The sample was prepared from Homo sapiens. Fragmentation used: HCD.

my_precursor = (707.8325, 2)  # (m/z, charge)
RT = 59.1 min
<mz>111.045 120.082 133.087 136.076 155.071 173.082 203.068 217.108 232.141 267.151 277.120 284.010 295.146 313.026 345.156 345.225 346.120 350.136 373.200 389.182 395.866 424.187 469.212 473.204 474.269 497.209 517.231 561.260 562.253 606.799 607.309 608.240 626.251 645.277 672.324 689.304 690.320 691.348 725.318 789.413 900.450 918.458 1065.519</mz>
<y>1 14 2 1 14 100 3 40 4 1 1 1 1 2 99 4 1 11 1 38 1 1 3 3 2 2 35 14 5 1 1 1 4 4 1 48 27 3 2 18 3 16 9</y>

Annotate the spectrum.
y_2	232.141
y_3	345.225
y_4	474.269
y_7	789.413
y_8	918.458
y_9	1065.519
y_10²⁺	606.799
b_2	203.068
b_3	350.136
b_4	497.209
b_5	626.251
b_6	725.318
y_8-H2O	900.450
b_5-H2O	608.240
a_4	469.212
imm(F)	120.082

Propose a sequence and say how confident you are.
SDFFEVESELGR - 99%